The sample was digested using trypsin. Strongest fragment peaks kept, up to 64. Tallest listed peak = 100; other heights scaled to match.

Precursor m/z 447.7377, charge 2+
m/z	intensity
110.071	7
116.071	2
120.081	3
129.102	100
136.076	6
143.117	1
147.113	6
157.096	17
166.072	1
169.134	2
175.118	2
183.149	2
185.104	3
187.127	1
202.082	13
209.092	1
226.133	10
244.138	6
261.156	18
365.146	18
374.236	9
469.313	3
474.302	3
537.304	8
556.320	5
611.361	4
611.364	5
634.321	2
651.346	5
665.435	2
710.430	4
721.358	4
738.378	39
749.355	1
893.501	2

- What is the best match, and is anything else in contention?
  GVSNYLNK
Estimated probability: 99%

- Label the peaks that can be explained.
  129.102 is a2, 136.076 is imm Y, 147.113 is y1, 157.096 is b2, 202.082 is SN internal, 261.156 is y2, 365.146 is SNY internal, 374.236 is y3, 537.304 is y4, 634.321 is b6, 651.346 is y5, 721.358 is y6-NH3, 738.378 is y6

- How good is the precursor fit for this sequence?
  The computed m/z is 447.7376; the error is therefore +0.2 ppm.